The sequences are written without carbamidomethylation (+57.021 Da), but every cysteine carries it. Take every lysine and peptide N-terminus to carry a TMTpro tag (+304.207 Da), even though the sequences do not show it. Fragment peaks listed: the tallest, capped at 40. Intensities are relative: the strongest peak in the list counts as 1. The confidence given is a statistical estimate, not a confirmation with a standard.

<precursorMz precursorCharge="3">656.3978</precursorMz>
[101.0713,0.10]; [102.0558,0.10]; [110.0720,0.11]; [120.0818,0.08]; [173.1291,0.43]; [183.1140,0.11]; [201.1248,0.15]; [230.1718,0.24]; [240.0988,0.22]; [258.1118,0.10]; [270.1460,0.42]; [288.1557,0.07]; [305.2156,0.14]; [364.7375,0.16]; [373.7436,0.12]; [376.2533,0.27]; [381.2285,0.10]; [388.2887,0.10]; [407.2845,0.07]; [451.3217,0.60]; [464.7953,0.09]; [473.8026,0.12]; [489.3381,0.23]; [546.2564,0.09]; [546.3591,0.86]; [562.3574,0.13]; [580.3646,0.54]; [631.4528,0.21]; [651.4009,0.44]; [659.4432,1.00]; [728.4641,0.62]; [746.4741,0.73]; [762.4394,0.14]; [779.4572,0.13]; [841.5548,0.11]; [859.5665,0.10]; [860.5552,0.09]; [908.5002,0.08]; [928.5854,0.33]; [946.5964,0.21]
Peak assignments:
b4 659.44
b3 546.36
b5 746.47
b5-H2O 728.46
y1 451.32
y2 580.36
y3 651.40
internal IS-CO 173.13
internal SIS-H2O 270.15
b7-H2O 928.59
b1 376.25
b2 489.34
internal EQ-H2O 240.10
b7 946.60
a4 631.45
internal IS 201.12
y4-NH3 762.44
cleaved tag 305.22
y2-H2O 562.36
y4 779.46
b6-H2O 841.55
internal IS-H2O 183.11
b6 859.57
internal EQ 258.11
Q immonium 101.07
y4-H2O^2+ 381.23
E immonium 102.06
y5 908.50
internal SIS 288.16
Best match: ALGISISLEQAEK (confidence 99%)
Molecular formula: C75[13C]14H153N17[15N]4O27
Monoisotopic mass: 1966.1596 Da
Precursor error: +6.1 ppm
Bond coverage: 12 of 12
Observed mass: 1966.172 Da
Residues whose order the peaks leave open: none

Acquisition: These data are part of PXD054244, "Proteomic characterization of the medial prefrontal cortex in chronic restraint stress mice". The material is from Mus musculus. Experimental condition: material: medial prefrontal cortex. Proteolysis: trypsin. Mass spectrometer: Orbitrap Fusion Lumos.